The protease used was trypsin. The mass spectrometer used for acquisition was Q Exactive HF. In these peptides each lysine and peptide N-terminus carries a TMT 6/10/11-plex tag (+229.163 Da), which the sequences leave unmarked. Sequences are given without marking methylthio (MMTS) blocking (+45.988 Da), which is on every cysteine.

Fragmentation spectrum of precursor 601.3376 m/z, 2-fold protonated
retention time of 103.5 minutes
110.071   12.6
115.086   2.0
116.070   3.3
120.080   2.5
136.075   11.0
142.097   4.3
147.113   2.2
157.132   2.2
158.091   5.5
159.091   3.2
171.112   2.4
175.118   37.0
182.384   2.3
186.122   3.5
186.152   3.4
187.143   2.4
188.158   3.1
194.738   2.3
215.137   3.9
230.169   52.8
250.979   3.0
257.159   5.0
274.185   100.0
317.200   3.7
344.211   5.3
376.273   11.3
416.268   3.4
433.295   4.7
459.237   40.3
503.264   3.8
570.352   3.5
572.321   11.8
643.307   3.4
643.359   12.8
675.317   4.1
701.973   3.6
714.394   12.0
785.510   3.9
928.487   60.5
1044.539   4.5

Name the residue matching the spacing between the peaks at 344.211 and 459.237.
The residue mass of aspartate (D) is 115.027, which matches the gap of 115.026.

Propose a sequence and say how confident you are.
* NDLAAVDVR | 99%

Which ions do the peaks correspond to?
158.091	y1-NH3
171.112	int(AV)
175.118	y1
230.169	tag ion
257.159	y2-NH3
274.185	y2
344.211	b1
459.237	b2
572.321	b3
643.359	b4
714.394	b5
928.487	b7

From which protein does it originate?
Nucleolin (Ncl, P13383, Rattus norvegicus), residues 338 to 346 (other genes whose proteins hold it: 1).

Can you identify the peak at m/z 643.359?
The signal at m/z 643.359 is annotated b4: the first 4 residues (NDLA), charge 1+.

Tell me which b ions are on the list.
b1, b2, b3, b4, b5 and b7.